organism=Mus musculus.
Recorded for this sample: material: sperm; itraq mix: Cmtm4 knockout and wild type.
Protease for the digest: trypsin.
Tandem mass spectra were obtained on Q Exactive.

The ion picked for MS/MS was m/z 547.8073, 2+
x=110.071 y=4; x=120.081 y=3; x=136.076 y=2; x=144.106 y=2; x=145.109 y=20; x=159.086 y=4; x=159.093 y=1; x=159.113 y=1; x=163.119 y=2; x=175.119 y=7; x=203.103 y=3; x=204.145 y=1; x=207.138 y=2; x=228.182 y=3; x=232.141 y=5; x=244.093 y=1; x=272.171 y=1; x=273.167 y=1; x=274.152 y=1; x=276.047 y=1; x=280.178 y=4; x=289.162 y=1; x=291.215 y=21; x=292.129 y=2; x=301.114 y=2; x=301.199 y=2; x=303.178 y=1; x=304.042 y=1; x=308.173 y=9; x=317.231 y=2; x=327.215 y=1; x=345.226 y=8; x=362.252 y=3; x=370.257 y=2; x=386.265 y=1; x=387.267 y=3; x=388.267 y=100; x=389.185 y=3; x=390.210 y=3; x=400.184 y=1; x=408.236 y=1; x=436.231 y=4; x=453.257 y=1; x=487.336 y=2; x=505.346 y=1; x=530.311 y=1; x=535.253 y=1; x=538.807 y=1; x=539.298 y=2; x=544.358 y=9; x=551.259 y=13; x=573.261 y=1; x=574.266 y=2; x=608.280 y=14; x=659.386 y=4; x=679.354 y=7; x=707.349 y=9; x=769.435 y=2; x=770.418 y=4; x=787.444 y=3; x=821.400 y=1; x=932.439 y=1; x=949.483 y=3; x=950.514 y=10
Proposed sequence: (itraq4)-YQDGVPK(itraq4), very high
Formula: C44[13C]6H79N11[15N]2O14; Theoretical neutral mass: 1093.6011 Da; Share of listed intensity explained: 71%; Backbone bonds with an ion: 6 of 6; From protein: Carboxypeptidase Q (Cpq, Q9WVJ3); Neutral mass: 1093.600 Da
Ion assignments: {"y1+": 291.215, "y2+": 388.267, "y3+": 487.336, "y4+": 544.358, "y5+": 659.386, "y6+": 787.444, "b1+": 308.173, "b2+": 436.231, "b3+": 551.259, "b4+": 608.280, "b5+": 707.349, "y2-H2O+": 370.257, "y6-H2O+": 769.435, "y6-NH3+": 770.418, "a1+": 280.178, "a2+": 408.236, "a5+": 679.354, "parent-H2O++": 538.807, "parent-NH3++": 539.298, "int. QD": 244.093, "int. QDG": 301.114, "int. QDGV": 400.184, "imm. Y": 136.076, "whole tag": 145.109}